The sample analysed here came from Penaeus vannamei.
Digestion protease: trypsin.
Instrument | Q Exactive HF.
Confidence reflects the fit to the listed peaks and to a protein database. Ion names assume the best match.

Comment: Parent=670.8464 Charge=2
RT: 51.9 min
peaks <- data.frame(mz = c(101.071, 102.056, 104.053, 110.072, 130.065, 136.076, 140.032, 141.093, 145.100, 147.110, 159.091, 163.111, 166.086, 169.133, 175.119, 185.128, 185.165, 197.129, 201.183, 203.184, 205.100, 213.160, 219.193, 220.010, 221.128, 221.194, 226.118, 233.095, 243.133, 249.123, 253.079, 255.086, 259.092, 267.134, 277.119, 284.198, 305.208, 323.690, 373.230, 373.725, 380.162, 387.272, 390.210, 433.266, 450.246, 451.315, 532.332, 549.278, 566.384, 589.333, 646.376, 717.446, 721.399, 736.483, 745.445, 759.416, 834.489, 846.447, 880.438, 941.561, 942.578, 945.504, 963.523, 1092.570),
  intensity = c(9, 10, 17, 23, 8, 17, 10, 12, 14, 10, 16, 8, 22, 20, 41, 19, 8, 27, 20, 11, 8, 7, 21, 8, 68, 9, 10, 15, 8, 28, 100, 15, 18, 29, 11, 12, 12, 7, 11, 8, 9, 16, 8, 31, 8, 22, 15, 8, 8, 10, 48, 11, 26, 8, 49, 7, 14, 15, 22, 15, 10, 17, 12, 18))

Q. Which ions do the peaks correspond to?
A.
  175.12 y1 +R
  450.25 y3 +FQ
  721.40 y6 +SAI
  834.49 y7 +I
  963.52 y8 +E
  1092.57 y9 +E
  249.12 b2 +TF
  221.13 a2
  101.07 Imm-Q
  102.06 Imm-E

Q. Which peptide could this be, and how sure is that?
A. TFEEISAIFQR - firm

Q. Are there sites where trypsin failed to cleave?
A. No missed cleavages.